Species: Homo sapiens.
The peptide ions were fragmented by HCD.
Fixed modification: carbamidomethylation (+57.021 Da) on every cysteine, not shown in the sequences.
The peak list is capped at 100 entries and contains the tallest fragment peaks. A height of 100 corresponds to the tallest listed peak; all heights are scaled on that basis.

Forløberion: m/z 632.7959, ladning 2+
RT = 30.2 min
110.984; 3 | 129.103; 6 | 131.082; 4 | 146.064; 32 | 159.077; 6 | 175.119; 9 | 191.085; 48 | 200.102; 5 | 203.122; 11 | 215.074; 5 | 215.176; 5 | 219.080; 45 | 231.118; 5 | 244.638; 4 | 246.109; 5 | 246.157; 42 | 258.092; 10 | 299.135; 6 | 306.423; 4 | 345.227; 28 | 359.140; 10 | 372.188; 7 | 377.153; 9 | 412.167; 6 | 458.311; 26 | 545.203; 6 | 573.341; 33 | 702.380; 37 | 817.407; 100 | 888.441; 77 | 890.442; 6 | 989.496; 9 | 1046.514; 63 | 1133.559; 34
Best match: MSGTADEDLVAR
ID confidence: 99%
Modifications: none | Calculated monoisotopic mass: 1263.5765 Da | Error: +0.6 ppm | Explained intensity: 85% | Backbone bonds with an ion: 11 of 11 | Taxon: Homo sapiens | Measured neutral mass: 1263.577 Da | Residues whose order the peaks leave open: none
Labelled peaks: int GT-CO at 131.082; int GT at 159.077; y1 at 175.119; a2 at 191.085; b2 at 219.080; int SGT at 246.109; y2 at 246.157; b3-H2O at 258.092; y3 at 345.227; b4-H2O at 359.140; b4 at 377.153; y4 at 458.311; b6-H2O at 545.203; y5 at 573.341; y6 at 702.380; y7 at 817.407; y8 at 888.441; y9 at 989.496; y10 at 1046.514; y11 at 1133.559